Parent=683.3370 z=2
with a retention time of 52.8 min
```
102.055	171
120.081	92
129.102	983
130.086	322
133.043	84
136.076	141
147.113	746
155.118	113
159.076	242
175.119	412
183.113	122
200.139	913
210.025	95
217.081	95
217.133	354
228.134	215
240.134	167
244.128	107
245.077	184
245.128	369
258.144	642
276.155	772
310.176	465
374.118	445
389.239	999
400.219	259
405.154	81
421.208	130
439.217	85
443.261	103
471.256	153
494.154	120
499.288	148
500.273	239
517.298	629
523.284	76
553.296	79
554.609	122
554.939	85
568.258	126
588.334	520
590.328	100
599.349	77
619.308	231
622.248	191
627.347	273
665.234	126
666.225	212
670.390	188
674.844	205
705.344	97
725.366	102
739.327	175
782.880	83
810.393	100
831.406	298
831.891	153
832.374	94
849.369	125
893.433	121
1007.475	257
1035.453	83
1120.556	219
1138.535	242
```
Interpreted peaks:
147.113 y1 +K
276.155 y2 +E
389.239 y3 +I
517.298 y4 +Q
588.334 y5 +A
739.327 y6 +C(triox)
1138.535 y10
228.134 b2 +NI
471.256 b4 +KD
627.347 b6 +GV
849.369 b8 +C(triox)A
129.102 y1-H2O
130.086 y1-NH3
258.144 y2-H2O
499.288 y4-H2O
500.273 y4-NH3
200.139 a2
443.261 a4
599.349 a6
244.128 KD internal
400.219 KDGV internal
102.055 imm(E)
Sequence: NIKDGVC(triox)AQIEK (90%)
Mass error: -0.8 ppm; Share of listed intensity explained: 55%; Cleavages seen: 8 of 11; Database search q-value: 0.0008; Neutral mass: 1364.659 Da

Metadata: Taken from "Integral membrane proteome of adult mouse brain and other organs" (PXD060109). Origin (species): Mus musculus. The sample: genotype: wild type; material: forebrain; extract: integral membrane fraction (carbonate-extracted); time: adult. Protease for the digest: trypsin.